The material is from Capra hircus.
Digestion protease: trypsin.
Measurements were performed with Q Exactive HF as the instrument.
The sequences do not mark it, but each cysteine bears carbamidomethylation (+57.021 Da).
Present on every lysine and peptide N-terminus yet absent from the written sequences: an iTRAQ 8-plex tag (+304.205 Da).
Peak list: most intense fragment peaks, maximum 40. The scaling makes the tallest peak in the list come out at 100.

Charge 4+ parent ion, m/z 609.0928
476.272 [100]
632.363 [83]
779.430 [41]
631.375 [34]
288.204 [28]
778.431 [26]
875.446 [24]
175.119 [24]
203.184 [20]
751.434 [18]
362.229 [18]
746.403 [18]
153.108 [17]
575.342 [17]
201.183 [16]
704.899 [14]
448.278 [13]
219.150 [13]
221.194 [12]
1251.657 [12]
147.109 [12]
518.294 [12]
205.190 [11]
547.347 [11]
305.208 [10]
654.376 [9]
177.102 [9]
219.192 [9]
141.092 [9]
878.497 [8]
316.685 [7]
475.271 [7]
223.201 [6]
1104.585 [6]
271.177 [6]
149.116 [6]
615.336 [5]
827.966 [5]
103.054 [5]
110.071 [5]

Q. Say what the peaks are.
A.
mz,ion
175.119,y(1)
271.177,y(2)-NH3
288.204,y(2)
362.229,b(1)
448.278,a(2)
476.272,b(2)
518.294,y(4)
547.347,a(3)
575.342,b(3)
615.336,b(4)-NH3
631.375,y(5)
632.363,b(4)
654.376,y(8)²⁺
704.899,y(9)²⁺
746.403,y(6)
751.434,a(5)
778.431,y(10)²⁺
779.430,b(5)
827.966,y(11)²⁺
875.446,y(7)
878.497,b(6)

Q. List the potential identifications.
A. GNVGFVFTKEDLTEIR
Certainty: 0.99

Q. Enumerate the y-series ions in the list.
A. y1, y2, y4, y5, y6, y7, y8, y9, y10 and y11.

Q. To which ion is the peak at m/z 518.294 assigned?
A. m/z 518.294, ion y(4), the last 4 residues (TEIR), charge 1+.